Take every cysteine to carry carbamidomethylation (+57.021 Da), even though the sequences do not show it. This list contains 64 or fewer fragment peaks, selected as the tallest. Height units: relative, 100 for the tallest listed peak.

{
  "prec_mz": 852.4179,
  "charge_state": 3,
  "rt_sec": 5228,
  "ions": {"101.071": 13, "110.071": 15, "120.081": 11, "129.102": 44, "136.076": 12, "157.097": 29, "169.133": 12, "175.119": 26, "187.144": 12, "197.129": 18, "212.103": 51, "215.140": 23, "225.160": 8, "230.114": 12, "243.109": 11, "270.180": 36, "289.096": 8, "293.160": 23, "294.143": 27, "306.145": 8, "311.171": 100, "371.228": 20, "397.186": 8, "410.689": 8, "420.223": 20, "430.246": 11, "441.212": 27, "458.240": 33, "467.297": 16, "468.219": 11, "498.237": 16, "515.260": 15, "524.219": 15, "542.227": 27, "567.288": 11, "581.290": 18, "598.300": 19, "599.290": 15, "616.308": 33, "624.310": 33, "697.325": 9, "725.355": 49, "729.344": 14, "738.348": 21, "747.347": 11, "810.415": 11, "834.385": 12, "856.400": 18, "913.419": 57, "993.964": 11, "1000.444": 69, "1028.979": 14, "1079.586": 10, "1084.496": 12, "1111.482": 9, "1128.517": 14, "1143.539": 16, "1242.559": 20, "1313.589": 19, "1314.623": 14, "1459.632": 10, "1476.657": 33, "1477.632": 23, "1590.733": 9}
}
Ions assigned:
175.119 y1 +R
420.223 y4 +GST
567.288 y5 +F
624.310 y6 +G
725.355 y7 +T
856.400 y8 +M
913.419 y9 +G
1000.444 y10 +S
1128.517 y11 +Q
1242.559 y12 +N
1313.589 y13 +A
1476.657 y14 +Y
1028.979 y20(2+)
1143.539 y22(2+) +TQ
157.097 b2 +GV
270.180 b3 +L
371.228 b4 +T
1079.586 b11
1111.482 y11-NH3
1459.632 y14-NH3
1084.496 y21-NH3(2+)
129.102 a2
187.144 LT-CO internal
197.129 LT-H2O internal
212.103 TQ-H2O internal
215.140 LT internal
230.114 TQ internal
243.109 NQ internal
306.145 TGF internal
397.186 SATH internal
515.260 THIY internal
101.071 Q immonium
110.071 H immonium
120.081 F immonium
136.076 Y immonium
Top candidate: GVLTQASATHIYANQSGMTGFGSTR - secure, 99%
Modified residues: none; Molecular formula: C108H171N33O37S; Theoretical neutral mass: 2554.2234 Da; Explained intensity: 58%; Bonds covered: 16 of 24; Protein match: Uncharacterized protein (DPMN_074713, A0A9D4BLY7); Measured neutral mass: 2554.232 Da; Residues the ladder does not order: G1-V2, A6-I11, G22-T24

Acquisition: Species: Dreissena rostriformis bugensis. enzyme=trypsin. Instrument used: Q Exactive HF-X.